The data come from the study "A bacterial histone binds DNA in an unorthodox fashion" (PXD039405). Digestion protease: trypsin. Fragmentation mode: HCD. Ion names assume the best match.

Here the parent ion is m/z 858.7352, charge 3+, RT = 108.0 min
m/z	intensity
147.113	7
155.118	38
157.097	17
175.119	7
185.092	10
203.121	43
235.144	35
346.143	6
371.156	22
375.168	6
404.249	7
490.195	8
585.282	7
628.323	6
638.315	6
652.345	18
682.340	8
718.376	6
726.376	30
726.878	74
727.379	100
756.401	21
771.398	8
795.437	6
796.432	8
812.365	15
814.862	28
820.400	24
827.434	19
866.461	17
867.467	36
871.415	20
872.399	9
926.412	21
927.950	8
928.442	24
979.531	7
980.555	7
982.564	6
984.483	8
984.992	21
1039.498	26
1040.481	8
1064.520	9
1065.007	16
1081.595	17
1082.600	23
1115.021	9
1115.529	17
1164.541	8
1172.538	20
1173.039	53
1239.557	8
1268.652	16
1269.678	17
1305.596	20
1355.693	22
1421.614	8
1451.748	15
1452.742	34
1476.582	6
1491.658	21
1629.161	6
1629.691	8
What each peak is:
175.12 → y1
203.12 → a2
346.14 → b3
375.17 → TC[Carbamidomethyl]L internal
490.20 → DTC[Carbamidomethyl]L internal
652.35 → y6
812.37 → y7
814.86 → y14++
871.42 → y15++
926.41 → y8
927.95 → y16++
984.48 → y17++
1039.50 → y9
1064.52 → y18++
1115.02 → y19++
1115.53 → y19++ isotope
1172.54 → y20++
1173.04 → y20++ isotope
1305.60 → y11
1491.66 → y13
Peptide call: VMDTC[Carbamidomethyl]LILHADHELNC[Carbamidomethyl]SAFATR
Posterior probability: 99%
Other candidates: -
Formula: C108H172N32O35S3; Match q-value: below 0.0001